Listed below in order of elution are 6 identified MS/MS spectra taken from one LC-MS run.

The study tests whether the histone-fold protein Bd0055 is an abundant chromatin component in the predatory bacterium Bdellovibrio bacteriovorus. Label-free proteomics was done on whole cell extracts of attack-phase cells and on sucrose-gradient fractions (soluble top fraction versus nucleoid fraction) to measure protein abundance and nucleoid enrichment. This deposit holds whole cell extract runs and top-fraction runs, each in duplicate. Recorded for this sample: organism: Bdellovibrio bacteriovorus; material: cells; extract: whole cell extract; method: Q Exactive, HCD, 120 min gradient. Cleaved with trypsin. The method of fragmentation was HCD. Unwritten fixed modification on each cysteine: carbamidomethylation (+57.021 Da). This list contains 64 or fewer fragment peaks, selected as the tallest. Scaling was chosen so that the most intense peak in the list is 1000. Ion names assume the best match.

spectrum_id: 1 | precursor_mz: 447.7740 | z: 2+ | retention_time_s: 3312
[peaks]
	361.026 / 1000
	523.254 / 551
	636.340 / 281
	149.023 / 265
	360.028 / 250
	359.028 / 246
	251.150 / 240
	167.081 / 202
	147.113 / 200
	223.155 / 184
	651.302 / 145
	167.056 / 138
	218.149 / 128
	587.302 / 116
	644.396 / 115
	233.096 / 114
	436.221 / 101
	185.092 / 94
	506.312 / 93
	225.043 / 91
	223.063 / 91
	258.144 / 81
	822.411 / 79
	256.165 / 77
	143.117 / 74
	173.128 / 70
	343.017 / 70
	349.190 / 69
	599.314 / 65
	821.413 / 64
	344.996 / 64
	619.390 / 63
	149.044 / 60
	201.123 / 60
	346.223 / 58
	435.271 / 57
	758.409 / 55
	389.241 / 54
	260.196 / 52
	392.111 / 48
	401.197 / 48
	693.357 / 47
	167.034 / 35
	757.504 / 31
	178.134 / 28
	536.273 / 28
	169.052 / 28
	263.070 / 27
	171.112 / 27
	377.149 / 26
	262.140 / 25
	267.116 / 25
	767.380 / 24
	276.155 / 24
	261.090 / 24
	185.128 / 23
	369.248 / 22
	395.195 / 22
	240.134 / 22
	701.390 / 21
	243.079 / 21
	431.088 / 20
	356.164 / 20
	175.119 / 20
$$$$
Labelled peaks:
147.11,y_1 +K
276.16,y_2 +E
389.24,y_3 +L
644.40,y_6 +IAA
251.15,b_2 +HL
435.27,b_4 +IA
506.31,b_5 +A
619.39,b_6 +L
258.14,y_2-H2O
346.22,b_3-H2O
223.16,a_2
Interpretation: HLIAALEK
ID confidence: 0.99
Looks chimeric with: EMISSMAK, 2+, precursor 448.71. Ions: y_2 218.15, b_2 261.09, y_3 349.19, y_4 436.22, y_5 523.25, y_6 636.34, y_7 767.38

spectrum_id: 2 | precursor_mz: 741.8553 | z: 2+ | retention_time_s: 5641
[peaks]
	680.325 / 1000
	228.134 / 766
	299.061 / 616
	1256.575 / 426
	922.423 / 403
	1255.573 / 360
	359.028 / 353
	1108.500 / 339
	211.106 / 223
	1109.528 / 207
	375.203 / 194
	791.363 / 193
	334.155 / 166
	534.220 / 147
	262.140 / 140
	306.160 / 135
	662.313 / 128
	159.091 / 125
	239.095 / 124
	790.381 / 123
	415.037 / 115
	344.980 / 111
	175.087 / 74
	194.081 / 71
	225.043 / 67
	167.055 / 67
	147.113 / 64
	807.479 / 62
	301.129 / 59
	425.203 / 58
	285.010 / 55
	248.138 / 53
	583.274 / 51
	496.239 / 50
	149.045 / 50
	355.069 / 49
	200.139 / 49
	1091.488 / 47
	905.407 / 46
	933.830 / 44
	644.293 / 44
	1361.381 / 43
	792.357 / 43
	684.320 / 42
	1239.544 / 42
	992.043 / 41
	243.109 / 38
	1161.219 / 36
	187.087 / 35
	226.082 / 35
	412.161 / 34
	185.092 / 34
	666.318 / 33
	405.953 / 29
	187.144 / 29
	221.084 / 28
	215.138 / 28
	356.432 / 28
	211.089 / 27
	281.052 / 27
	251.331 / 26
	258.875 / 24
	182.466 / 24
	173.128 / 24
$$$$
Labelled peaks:
147.11,y_1 +K
262.14,y_2 +D
425.20,y_3 +Y
496.24,y_4 +A
583.27,y_5 +S
680.33,y_6 +P
922.42,y_8 +NQ
1108.50,y_9 +W
1255.57,y_10 +F
228.13,b_2 +VQ
375.20,b_3 +F
662.31,y_6-H2O
791.36,y_7-NH3
905.41,y_8-NH3
1091.49,y_9-NH3
211.11,b_2-NH3
200.14,a_2
185.09,internal PS
243.11,internal NQ
301.13,internal WN
306.16,internal FW-CO
334.16,internal FW
534.22,internal PSAYD
159.09,imm(W)
1256.58,y_10 13C
Interpretation: VQFWNQPSAYDK
ID confidence: 0.99

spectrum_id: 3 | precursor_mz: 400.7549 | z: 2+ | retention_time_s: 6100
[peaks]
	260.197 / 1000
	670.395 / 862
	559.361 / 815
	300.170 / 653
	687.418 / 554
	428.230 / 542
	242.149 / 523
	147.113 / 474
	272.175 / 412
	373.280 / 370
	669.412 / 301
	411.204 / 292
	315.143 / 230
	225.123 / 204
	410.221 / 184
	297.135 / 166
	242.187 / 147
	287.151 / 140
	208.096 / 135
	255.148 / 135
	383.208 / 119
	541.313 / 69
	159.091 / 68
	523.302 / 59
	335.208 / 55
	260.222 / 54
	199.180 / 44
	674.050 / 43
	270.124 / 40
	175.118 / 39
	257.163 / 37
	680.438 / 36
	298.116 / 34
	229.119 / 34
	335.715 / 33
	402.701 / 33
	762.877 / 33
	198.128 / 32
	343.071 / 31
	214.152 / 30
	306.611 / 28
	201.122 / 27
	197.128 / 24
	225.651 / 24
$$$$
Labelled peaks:
147.11,y_1 +K
260.20,y_2 +I
373.28,y_3 +L
559.36,y_4 +W
242.15,b_3 +AGL
428.23,b_4 +W
541.31,b_5 +L
242.19,y_2-H2O
410.22,b_4-H2O
523.30,b_5-H2O
214.15,a_3
272.18,internal LW-CO
300.17,internal LW
159.09,imm(W)
Interpretation: AGLWLIK
ID confidence: 0.95

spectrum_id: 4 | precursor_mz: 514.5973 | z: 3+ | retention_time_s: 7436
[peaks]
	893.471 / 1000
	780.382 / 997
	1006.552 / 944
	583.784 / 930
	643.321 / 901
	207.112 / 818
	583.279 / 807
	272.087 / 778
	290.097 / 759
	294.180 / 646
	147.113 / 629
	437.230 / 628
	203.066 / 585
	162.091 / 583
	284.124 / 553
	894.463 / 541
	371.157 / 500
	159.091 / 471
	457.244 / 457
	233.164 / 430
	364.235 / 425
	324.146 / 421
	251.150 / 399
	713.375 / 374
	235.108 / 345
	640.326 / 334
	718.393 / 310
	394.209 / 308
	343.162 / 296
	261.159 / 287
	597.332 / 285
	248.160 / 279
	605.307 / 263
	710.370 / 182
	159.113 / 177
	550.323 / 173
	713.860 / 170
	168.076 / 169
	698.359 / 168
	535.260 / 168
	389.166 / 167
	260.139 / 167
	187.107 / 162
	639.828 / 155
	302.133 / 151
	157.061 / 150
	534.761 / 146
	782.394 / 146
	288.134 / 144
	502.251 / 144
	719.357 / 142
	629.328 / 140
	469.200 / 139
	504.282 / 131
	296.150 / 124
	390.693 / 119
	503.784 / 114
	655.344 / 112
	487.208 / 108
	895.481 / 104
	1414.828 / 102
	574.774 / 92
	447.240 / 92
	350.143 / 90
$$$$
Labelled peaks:
147.11,y_1 +K
294.18,y_2 +F
457.24,y_3 +Y
643.32,y_4 +W
780.38,y_5 +H
390.69,y_5^2
893.47,y_6 +L
447.24,y_6^2
1006.55,y_7 +I
503.78,y_7^2
235.11,b_2 +FS
207.11,a_2
272.09,internal SDS-H2O
284.12,internal DSV-H2O
290.10,internal SDS
302.13,internal DSV
364.24,internal ILH
389.17,internal SDSV
437.23,internal LHW
487.21,internal HWY
159.09,imm(W)
504.28,y_7^2 13C
Interpretation: FSDSVILHWYFK
ID confidence: 0.99

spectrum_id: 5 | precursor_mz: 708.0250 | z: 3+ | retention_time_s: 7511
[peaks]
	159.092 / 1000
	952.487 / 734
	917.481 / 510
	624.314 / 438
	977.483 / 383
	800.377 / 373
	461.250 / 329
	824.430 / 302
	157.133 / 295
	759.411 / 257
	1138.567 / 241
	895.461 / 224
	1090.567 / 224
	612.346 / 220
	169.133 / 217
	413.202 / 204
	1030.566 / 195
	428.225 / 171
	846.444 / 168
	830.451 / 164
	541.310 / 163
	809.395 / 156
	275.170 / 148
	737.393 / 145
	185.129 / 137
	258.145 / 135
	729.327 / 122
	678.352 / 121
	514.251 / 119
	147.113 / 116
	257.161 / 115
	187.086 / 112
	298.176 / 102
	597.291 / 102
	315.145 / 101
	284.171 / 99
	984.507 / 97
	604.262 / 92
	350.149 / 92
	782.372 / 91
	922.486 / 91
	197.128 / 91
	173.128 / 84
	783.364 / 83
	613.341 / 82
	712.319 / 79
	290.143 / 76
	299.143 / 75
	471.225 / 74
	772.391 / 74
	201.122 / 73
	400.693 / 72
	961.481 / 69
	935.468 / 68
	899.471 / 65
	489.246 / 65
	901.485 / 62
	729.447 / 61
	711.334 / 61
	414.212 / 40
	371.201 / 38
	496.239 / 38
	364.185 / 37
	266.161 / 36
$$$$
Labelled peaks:
147.11,y_1 +K
275.17,y_2 +Q
461.25,y_3 +W
624.31,y_4 +Y
737.39,y_5 +I
824.43,y_6 +S
895.46,y_7 +A
952.49,y_8 +G
1138.57,y_9 +W
185.13,b_2 +AL
984.51,b_10
257.16,y_2-H2O
258.15,y_2-NH3
935.47,y_8-NH3
157.13,a_2
169.13,internal PV-CO
173.13,internal VT-CO
197.13,internal PV
201.12,internal VT
298.18,internal PVT
315.15,internal WQ
350.15,internal YW
364.19,internal SIY
413.20,internal PVTD
514.25,internal PVTDT
159.09,imm(W)
Interpretation: ALPVTDTTNAWGASIYWQK
ID confidence: 0.99

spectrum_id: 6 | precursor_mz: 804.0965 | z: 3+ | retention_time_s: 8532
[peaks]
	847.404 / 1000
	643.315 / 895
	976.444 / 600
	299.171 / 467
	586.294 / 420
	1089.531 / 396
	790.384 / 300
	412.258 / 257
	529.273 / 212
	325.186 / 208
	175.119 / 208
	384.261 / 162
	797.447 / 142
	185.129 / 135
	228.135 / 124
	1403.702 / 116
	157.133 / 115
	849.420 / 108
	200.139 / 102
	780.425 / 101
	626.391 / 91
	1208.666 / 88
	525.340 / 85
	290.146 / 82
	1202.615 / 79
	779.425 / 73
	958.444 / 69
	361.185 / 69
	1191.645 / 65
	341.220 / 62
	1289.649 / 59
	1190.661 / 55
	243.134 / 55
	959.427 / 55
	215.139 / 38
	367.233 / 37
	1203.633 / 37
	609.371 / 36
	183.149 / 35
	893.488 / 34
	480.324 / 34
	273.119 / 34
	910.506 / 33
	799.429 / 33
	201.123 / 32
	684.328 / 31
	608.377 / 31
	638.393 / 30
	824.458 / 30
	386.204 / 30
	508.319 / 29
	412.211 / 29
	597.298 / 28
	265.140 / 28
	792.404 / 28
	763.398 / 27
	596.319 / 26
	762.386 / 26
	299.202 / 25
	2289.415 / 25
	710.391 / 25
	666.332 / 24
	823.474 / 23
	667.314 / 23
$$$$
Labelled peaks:
175.12,y_1 +R
290.15,y_2 +D
361.19,y_3 +A
529.27,y_5 +PA
265.14,y_5^2
586.29,y_6 +G
643.32,y_7 +G
790.38,y_8 +F
847.40,y_9 +G
976.44,y_10 +E
1089.53,y_11 +L
1202.62,y_12 +L
1289.65,y_13 +S
1403.70,y_14 +N
185.13,b_2 +AL
299.17,b_3 +N
412.26,b_4 +I
525.34,b_5 +L
626.39,b_6 +T
797.45,b_8 +GN
1208.67,b_12
273.12,y_2-NH3
958.44,y_10-H2O
959.43,y_10-NH3
508.32,b_5-NH3
608.38,b_6-H2O
780.43,b_8-NH3
1190.66,b_12-H2O
1191.65,b_12-NH3
157.13,a_2
384.26,a_4
200.14,internal LN-CO
201.12,internal SL
215.14,internal LT
228.14,internal LN
243.13,internal LE
325.19,internal NPL
341.22,internal LNI
386.20,internal LTGN
Interpretation: ALNILTGNPLNSLLEGFGGPAADR
ID confidence: 0.99